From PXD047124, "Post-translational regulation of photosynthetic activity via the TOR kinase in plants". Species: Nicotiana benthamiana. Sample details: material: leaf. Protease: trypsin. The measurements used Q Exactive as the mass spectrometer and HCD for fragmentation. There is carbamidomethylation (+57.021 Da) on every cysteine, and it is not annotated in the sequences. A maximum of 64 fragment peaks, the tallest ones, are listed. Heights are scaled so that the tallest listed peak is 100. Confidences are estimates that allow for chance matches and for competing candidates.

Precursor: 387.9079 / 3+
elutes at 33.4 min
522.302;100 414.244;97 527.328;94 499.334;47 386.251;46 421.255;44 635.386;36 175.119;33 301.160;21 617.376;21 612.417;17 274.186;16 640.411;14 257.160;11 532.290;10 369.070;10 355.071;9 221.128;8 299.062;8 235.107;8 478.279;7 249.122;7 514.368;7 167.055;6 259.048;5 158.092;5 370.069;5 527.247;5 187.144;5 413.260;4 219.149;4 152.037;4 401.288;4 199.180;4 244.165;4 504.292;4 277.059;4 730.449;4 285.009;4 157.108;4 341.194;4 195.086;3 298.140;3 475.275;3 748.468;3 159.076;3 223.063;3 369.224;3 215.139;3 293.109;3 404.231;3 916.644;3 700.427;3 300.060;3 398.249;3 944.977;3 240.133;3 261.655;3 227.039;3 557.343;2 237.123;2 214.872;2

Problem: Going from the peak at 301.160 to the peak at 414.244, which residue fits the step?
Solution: Gap: 113.084 | Match: leucine or isoleucine (L/I) | Residue mass: 113.084

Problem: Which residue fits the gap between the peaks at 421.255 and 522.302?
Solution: They sit 101.047 apart, and that matches threonine (T) (residue mass 101.048).

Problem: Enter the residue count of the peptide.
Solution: Residues: 10.

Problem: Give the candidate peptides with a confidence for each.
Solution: RSGILLTFVR
Conf.: very strong, 99%

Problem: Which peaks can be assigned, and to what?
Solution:
175.119  y1
274.186  y2
421.255  y3
522.302  y4
261.655  y4^2
635.386  y5
748.468  y6
301.160  b3
414.244  b4
527.328  b5
640.411  b6
157.108  y1-H2O
158.092  y1-NH3
257.160  y2-NH3
404.231  y3-NH3
504.292  y4-H2O
617.376  y5-H2O
386.251  a4
499.334  a5
612.417  a6
187.144  internal LT-CO
215.139  internal LT
221.128  internal TF-CO
249.122  internal TF

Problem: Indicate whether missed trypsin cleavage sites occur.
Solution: Missed after R1; count 1.